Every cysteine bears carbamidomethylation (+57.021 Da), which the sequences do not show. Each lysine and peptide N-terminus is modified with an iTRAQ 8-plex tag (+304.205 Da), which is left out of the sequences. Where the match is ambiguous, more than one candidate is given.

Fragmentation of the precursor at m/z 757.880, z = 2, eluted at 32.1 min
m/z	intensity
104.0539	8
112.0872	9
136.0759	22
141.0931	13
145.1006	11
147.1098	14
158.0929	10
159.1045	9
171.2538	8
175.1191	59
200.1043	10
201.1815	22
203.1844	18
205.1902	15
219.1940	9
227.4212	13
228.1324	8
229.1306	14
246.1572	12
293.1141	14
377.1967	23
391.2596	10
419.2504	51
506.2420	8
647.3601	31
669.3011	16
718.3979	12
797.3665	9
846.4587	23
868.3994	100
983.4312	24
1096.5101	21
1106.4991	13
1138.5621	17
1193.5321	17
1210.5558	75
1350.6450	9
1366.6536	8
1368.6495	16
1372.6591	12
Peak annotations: y1 +R at 175.1191, y2 +A at 246.1572, y3 +M at 377.1967, y4 +E at 506.2420, y5 +Y at 669.3011, y6 +Q at 797.3665, y7 +A at 868.3994, y8 +D at 983.4312, y9 +L at 1096.5101, b1 +N at 419.2504, b3 +LD at 647.3601, b4 +A at 718.3979, b5 +Q at 846.4587, b7 +YE at 1138.5621, y1-NH3 at 158.0929, y2-NH3 at 229.1306, a1 at 391.2596, internal AQ at 200.1043, internal YE at 293.1141, imm(M) at 104.0539, imm(R-NH3) at 112.0872, imm(Y) at 136.0759
Likeliest peptide: NLDAQYEMAR, confident
Mods: only the fixed ones; Monoisotopic mass: 1513.7502 Da; Intensity explained: 63%; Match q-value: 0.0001; Measured neutral mass: 1513.745 Da; Residues the ladder does not order: none

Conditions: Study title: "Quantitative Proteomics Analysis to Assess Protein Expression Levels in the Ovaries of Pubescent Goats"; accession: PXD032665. Sample from Capra hircus. Conditions of this sample: strain: Anhui white goat; material: ovary; itraq mix: prepubertal and pubertal ovaries. Digestion protease: trypsin. The peptides were measured on Q Exactive HF.